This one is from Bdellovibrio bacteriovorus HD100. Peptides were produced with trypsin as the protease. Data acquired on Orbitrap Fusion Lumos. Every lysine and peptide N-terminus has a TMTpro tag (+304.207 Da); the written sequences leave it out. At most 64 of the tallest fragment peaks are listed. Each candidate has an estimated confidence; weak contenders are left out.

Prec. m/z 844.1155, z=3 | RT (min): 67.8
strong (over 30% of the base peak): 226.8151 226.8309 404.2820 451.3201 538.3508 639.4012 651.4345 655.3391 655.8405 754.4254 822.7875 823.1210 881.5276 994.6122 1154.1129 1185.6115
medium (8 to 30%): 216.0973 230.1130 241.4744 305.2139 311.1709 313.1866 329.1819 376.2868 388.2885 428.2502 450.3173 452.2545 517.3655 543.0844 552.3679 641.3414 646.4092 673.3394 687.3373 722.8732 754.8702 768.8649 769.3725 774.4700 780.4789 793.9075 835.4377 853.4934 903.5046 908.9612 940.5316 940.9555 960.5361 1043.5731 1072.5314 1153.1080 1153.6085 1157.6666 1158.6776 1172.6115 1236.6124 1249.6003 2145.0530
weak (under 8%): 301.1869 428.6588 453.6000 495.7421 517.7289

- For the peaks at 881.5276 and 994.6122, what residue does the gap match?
  Difference 113.0846, in line with leucine or isoleucine (L/I) (residue mass 113.0841).

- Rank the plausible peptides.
  1. VLEQEGM[Oxidation]EHYLTEISK (confidence 99%)

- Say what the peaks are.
  y2 538.3508
precursor-CH4SO^3+ isotope 823.1210
y1 451.3201
y5 881.5276
precursor-CH4SO^3+ 822.7875
y6 994.6122
b1 404.2820
y3 651.4345
y4 780.4789
b9^2+ 687.3373
b8-CH4SO 1172.6115
b5 903.5046
intact tag 305.2139
b10^2+ isotope 769.3725
b8 1236.6124
b2 517.3655
b3 646.4092
b6 960.5361
b4 774.4700
y7 1157.6666
y7 isotope 1158.6776
b10^2+ 768.8649
a1 376.2868
b7-CH4SO 1043.5731

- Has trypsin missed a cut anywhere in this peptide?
  Zero.

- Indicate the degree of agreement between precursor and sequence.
  Error -1.4 ppm vs. calculated m/z 844.1167.